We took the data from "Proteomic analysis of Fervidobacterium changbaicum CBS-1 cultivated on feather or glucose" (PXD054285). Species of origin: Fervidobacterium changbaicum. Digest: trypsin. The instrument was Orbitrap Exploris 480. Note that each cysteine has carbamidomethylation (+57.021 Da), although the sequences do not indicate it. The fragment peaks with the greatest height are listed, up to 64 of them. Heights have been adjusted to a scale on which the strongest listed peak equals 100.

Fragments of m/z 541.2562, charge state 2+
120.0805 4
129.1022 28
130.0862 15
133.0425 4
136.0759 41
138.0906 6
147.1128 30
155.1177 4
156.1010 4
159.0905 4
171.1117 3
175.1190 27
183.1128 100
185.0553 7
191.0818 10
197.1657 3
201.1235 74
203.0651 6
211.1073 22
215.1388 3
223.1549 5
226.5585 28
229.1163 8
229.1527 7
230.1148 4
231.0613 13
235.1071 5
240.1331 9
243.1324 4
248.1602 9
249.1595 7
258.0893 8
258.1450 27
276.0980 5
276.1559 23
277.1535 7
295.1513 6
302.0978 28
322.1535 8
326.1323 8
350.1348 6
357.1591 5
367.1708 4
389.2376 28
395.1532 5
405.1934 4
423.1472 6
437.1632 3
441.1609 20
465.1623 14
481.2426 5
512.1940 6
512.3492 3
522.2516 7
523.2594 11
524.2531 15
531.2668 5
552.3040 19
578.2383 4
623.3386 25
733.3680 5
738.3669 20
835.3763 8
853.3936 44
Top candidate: EVDDAYLEK, confident, 99%
Modified residues: none; Calculated monoisotopic mass: 1080.4975 Da; Bond coverage: 7 of 8; Protein's organism: Fervidobacterium changbaicum; Neutral mass: 1080.498 Da; Residues the ladder does not order: E1-V2
What each peak is:
mz,ion
147.1128,y1
276.1559,y2
389.2376,y3
552.3040,y4
623.3386,y5
738.3669,y6
853.3936,y7
229.1163,b2
129.1022,y1-18
130.0862,y1-17
258.1450,y2-18
835.3763,y7-18
211.1073,b2-18
326.1323,b3-18
441.1609,b4-18
512.1940,b5-18
201.1235,a2
203.0651,internal DD-28
215.1388,internal LE-28
231.0613,internal DD
235.1071,internal AY
243.1324,internal LE
249.1595,internal YL-28
277.1535,internal YL
302.0978,internal DDA
350.1348,internal DAY
465.1623,internal DDAY
136.0759,immonium Y